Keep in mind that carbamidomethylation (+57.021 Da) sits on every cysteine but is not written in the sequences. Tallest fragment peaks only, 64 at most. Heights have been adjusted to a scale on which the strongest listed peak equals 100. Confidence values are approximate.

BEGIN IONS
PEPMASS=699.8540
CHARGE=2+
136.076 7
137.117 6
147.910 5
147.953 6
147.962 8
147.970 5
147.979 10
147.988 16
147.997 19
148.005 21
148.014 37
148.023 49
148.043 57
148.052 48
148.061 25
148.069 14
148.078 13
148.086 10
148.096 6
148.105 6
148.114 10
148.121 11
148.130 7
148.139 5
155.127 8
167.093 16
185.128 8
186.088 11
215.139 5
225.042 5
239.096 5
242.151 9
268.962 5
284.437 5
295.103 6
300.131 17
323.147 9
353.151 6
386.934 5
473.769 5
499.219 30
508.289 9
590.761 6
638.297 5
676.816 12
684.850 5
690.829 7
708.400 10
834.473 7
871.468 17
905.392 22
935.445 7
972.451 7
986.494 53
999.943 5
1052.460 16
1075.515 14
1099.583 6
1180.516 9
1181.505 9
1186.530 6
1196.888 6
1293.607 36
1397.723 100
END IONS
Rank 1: ANNIDYTVHSVR(+10) (confidence 90%)
Mods: a heavy SILAC label on R12
Calculated mass: 1397.6927 Da
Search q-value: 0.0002
Protein match: Tripeptidyl-peptidase 2 (TPP2, P29144)
Species: Homo sapiens
Fragment ions: 185.128 (y1); 508.289 (y4); 708.400 (y6); 871.468 (y7); 986.494 (y8); 1099.583 (y9); 186.088 (b2); 300.131 (b3); 136.076 (immonium Y)

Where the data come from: The sample was obtained from Homo sapiens. Sample details: strain: Jurkat T cells with heavy-labelled Raji B cells; material: PD-1-OST affinity-purified complexes from cell lysate; extract: Strep-Tactin affinity purification. Proteolysis was carried out with trypsin. Instrument = Orbitrap Fusion Lumos. Fragment m/z values are singly charged equivalents where a charge could be assigned, and as recorded otherwise.